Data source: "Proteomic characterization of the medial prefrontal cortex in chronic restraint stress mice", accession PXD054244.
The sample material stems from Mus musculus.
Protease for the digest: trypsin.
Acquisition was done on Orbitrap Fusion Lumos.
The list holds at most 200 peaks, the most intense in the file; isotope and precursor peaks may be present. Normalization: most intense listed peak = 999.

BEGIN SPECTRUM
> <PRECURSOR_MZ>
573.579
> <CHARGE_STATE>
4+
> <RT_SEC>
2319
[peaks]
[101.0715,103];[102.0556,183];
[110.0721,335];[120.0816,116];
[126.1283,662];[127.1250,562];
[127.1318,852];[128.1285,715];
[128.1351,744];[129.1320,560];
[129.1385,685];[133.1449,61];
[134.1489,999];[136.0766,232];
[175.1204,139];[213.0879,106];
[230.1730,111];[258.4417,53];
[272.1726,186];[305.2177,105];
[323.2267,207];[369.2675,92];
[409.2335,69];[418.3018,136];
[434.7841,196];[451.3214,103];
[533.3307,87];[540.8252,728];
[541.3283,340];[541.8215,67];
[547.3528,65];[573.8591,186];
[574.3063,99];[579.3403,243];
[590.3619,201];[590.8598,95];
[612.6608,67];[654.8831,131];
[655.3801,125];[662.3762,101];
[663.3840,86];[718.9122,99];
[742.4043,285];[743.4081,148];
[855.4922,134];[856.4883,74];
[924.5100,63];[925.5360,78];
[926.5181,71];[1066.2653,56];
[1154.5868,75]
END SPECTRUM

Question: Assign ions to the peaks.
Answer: 101.0715 [imm. Q] | 102.0556 [imm. E] | 110.0721 [imm. H] | 126.1283 [reporter] | 127.1250 [reporter] | 127.1318 [reporter] | 128.1285 [reporter] | 128.1351 [reporter] | 129.1320 [reporter] | 129.1385 [reporter] | 133.1449 [reporter] | 134.1489 [reporter] | 136.0766 [imm. Y] | 175.1204 [y1] | 213.0879 [internal PD] | 272.1726 [y2] | 305.2177 [intact tag] | 369.2675 [b1++] | 409.2335 [y3] | 434.7841 [b2++] | 540.8252 [b4++] | 541.3283 [b4++ 13C] | 579.3403 [y5] | 590.3619 [b5++] | 590.8598 [b5++ 13C] | 654.8831 [b6++] | 655.3801 [b6++ 13C] | 718.9122 [b7++] | 742.4043 [y6] | 743.4081 [y6 13C] | 855.4922 [y7] | 856.4883 [y7 13C]

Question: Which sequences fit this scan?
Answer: {"[+304.2071]-K[+304.2071]MPDVEQLYGLHPR": "99%"}

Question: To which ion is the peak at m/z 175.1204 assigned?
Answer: The peak at m/z 175.1204 is y1: the last residue (R), charge 1+.

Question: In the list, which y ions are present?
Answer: y1, y2, y3, y5, y6 and y7.